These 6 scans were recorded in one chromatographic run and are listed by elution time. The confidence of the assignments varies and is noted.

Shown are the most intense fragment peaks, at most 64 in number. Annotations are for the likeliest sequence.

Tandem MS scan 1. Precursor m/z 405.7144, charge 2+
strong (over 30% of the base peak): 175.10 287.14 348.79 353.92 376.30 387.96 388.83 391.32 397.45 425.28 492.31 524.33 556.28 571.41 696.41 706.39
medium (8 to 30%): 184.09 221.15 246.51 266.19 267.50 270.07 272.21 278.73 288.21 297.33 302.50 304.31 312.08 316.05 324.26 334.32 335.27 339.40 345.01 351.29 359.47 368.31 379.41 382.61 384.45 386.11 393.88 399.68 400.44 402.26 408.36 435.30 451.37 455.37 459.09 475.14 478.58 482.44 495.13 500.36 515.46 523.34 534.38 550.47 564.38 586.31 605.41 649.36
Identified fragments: -
Assignment: none found
Neutral mass: 809.414 Da

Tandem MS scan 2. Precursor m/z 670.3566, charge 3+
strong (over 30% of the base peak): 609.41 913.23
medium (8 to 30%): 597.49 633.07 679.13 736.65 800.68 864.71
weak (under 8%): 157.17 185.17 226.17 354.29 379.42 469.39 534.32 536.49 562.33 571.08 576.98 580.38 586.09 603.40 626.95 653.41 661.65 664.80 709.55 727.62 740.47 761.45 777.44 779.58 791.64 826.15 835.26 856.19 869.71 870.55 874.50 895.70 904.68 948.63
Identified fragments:
| m/z | ion |
|---|---|
| 379.42 | y6++ |
| 536.49 | y9++ |
| 586.09 | y10++ |
| 679.13 | y11++ |
| 736.65 | y12++ |
| 800.68 | y13++ |
| 864.71 | y14++ |
| 913.23 | y15++ |
| 609.41 | y15+++ |
| 948.63 | y16++ |
| 633.07 | y16+++ |
| 791.64 | y13-H2O++ |
Assignment: LAPQKDWVANEPDRLTR
Match probability: 0.99
Formula: C88H141N27O27
Share of listed intensity explained: 78%
Cleavages seen: 9 of 16
Neutral mass: 2008.048 Da

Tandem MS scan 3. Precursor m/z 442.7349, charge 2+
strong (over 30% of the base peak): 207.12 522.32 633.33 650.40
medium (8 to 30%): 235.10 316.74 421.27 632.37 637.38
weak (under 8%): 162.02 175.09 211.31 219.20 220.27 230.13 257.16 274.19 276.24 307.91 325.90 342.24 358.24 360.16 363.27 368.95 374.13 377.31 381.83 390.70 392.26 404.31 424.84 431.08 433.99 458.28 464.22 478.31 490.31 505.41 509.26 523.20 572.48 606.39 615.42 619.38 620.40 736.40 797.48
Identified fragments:
| m/z | ion |
|---|---|
| 175.09 | y1 |
| 274.19 | y2 |
| 421.27 | y3 |
| 522.32 | y4 |
| 650.40 | y5 |
| 797.48 | y6 |
| 235.10 | b2 |
| 257.16 | y2-NH3 |
| 404.31 | y3-NH3 |
| 632.37 | y5-H2O |
| 633.33 | y5-NH3 |
| 316.74 | y5-H2O++ |
| 207.12 | a2 |
| 523.20 | y4 iso1 |
Assignment: SFQTFVR
Match probability: 0.95
Formula: C41H61N11O11
Share of listed intensity explained: 80%
Cleavages seen: 6 of 6
Neutral mass: 883.455 Da

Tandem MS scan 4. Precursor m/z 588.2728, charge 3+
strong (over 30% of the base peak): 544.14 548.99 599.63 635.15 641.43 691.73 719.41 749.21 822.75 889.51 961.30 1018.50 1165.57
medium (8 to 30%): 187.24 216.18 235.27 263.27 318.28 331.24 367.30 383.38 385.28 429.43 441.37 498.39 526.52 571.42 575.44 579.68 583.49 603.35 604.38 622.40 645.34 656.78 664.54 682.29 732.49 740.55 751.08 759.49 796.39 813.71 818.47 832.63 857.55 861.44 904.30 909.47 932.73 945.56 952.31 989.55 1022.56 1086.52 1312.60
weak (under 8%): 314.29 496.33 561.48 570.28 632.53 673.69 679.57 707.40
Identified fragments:
| m/z | ion |
|---|---|
| 441.37 | y3 |
| 604.38 | y4 |
| 719.41 | y5 |
| 818.47 | y6 |
| 889.51 | y7 |
| 1018.50 | y8 |
| 1165.57 | y9 |
| 583.49 | y9++ |
| 1312.60 | y10 |
| 656.78 | y10++ |
| 707.40 | y11++ |
| 751.08 | y12++ |
| 832.63 | y13++ |
| 263.27 | b2 |
| 945.56 | b8 |
| 571.42 | b10-H2O++ |
| 235.27 | a2 |
| 570.28 | a5 |
Assignment: VYSTFFEAVDYHER
Match probability: 0.99
Formula: C82H111N19O25
Share of listed intensity explained: 26%
Cleavages seen: 11 of 13
Neutral mass: 1761.797 Da

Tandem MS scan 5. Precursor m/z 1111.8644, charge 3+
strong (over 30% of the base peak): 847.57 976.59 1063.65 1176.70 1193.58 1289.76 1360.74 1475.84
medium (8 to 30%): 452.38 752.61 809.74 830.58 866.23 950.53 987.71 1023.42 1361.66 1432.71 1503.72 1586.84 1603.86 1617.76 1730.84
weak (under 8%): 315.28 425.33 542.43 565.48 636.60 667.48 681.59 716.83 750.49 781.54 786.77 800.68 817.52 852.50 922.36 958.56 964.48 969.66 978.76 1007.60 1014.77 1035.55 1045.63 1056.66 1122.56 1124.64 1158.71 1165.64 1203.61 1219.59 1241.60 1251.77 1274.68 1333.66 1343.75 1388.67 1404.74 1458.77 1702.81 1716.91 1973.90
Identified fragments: -
Assignment: unassigned
Neutral mass: 3332.571 Da

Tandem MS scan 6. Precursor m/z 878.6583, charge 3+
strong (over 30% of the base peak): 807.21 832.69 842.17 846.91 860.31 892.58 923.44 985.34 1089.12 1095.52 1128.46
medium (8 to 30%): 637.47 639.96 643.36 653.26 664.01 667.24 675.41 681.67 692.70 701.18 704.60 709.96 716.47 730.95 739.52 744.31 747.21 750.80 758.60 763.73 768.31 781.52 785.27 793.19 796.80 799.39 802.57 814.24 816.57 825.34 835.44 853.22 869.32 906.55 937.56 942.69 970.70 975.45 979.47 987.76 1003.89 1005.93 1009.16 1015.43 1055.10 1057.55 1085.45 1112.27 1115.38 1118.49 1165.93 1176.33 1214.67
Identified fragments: -
Assignment: unidentified
Neutral mass: 2632.953 Da

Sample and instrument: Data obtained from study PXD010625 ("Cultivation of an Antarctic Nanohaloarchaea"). Sample conditions: run type: fraction series; organism: Candidatus Nanohaloarchaeum antarcticus with Halorubrum lacusprofundi (enrichment co-culture); material: cells (whole cell protein extract); extract: SDS-PAGE gel slice, in-gel trypsin digest; fraction: gel slice 52-95 kDa. Proteins were digested with trypsin. Data were collected on Orbitrap Fusion Lumos. Low-resolution MS/MS; allow 0.5 m/z on fragment masses.